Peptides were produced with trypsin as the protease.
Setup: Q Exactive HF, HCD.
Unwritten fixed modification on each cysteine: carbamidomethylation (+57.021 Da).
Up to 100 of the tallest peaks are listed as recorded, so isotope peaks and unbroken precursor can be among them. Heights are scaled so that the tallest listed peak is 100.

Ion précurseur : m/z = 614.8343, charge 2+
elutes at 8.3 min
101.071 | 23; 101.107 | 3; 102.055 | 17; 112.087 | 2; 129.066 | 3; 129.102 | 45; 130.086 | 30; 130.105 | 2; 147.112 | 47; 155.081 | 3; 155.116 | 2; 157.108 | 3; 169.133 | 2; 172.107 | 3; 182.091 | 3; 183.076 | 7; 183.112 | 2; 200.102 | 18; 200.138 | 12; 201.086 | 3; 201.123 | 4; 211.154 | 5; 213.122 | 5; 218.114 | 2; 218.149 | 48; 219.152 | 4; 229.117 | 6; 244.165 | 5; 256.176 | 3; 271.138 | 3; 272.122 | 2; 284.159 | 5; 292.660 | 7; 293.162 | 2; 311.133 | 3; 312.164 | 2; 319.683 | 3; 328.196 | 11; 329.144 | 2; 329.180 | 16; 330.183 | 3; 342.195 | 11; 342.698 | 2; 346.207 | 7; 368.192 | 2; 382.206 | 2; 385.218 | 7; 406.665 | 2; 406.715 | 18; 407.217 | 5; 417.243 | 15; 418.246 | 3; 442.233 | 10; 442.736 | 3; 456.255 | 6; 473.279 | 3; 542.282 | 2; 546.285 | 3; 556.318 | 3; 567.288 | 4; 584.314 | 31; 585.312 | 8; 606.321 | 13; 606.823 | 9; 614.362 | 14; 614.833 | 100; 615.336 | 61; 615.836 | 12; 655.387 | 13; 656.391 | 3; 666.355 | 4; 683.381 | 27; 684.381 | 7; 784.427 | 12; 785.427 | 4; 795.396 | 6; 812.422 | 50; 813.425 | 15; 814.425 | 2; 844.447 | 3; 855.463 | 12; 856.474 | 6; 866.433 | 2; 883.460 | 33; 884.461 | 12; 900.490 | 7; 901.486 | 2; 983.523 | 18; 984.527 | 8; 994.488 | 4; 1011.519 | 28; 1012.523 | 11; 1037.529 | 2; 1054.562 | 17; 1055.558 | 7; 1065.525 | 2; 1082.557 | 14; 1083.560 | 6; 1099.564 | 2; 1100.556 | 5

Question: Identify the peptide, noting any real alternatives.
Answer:
  RVEAQVEAQAK 0.99

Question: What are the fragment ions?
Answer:
y1	147.112
y2	218.149
y3	346.207
y4	417.243
y5	546.285
y8	844.447
b2	256.176
b3	385.218
b4	456.255
b5	584.314
b5++	292.660
b6	683.381
b6++	342.195
b7	812.422
b7++	406.715
b8	883.460
b8++	442.233
b9	1011.519
b10	1082.557
y1-H2O	129.102
y1-NH3	130.086
y2-H2O	200.138
y2-NH3	201.123
y3-H2O	328.196
y3-NH3	329.180
b3-NH3	368.192
b5-NH3	567.288
b6-NH3	666.355
b7-NH3	795.396
b8-NH3	866.433
b9-NH3	994.488
b10-NH3	1065.525
a5	556.318
a6	655.387
a7	784.427
a8	855.463
a9	983.523
a10	1054.562
precursor-NH3++	606.321
precursor++	614.833
internal AQ-CO	172.107
internal EA-H2O	183.076
internal AQ	200.102
internal EA	201.086
internal VE	229.117
internal AQA	271.138
internal EAQ-H2O	311.133
internal EAQ	329.144
imm Q	101.071
imm K	101.107
imm E	102.055
imm R-NH3	112.087
y1-H2O iso1	130.105
y2 iso1	219.152
b5++ iso1	293.162
y3-NH3 iso1	330.183
b6++ iso1	342.698
b7++ iso1	407.217
y4 iso1	418.246
b8++ iso1	442.736
b5 iso1	585.312
precursor-NH3++ iso1	606.823
precursor++ iso1	615.336
precursor++ iso2	615.836
a6 iso1	656.391
b6 iso1	684.381
a7 iso1	785.427
b7 iso1	813.425
b7 iso2	814.425
b8 iso1	884.461
a9 iso1	984.527
b9 iso1	1012.523
a10 iso1	1055.558
b10 iso1	1083.560

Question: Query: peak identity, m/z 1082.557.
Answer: The peak at m/z 1082.557 is the ion b10, which here means the first 10 residues (RVEAQVEAQA), charge 1+.

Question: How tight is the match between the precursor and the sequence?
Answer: Calc. m/z 614.8359, error -2.5 ppm.

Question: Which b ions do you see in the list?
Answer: b2, b3, b4, b5, b6, b7, b8, b9 and b10.